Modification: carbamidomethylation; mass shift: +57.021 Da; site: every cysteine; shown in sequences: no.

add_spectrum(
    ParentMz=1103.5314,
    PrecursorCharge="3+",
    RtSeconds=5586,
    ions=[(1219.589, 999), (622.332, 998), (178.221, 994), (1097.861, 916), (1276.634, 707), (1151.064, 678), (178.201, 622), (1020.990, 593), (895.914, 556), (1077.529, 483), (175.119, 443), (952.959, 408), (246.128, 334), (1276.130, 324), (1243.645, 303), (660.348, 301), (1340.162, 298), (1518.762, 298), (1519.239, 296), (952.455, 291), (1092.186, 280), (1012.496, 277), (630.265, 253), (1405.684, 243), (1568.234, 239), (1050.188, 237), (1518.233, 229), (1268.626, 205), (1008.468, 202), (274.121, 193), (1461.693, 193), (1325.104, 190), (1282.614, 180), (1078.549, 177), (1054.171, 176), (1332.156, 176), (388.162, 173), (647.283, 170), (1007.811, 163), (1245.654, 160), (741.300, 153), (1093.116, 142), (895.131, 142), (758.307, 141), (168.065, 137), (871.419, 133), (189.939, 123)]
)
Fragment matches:
ion	m/z
y1	175.119
y5	660.348
y10	1243.645
y10(2+)	622.332
y15(2+)	895.914
y16(2+)	952.455
y17(2+)	1020.990
y18(2+)	1077.529
y19(2+)	1151.064
y20(2+)	1219.589
y21(2+)	1276.130
y22(2+)	1340.162
y25(2+)	1518.233
y25(3+)	1012.496
y26(3+)	1050.188
b2	274.121
b3	388.162
b5	630.265
b7	871.419
b8	1008.468
b10	1268.626
b11	1405.684
b12	1518.762
b6-17	741.300
a2	246.128
prec-17(3+)	1097.861
y16(2+) M+1	952.959
y21(2+) M+1	1276.634
Best match: CLNNQQLHFLHIGSCQDGRQLEWGLER
Certainty: secure
Molecular formula: C141H218N46O43S2; Precursor mass error: -0.1 ppm; Observed mass: 3307.572 Da

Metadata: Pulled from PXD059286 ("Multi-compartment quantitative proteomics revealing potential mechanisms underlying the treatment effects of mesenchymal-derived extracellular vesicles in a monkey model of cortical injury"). Taxonomy: Macaca mulatta. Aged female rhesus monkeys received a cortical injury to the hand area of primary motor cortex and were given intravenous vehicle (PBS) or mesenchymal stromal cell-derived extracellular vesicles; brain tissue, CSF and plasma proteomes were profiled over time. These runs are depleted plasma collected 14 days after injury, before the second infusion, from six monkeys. Enzymatic digestion was performed using trypsin. The mass spectrometer used was Orbitrap Fusion Lumos, with HCD as the fragmentation method.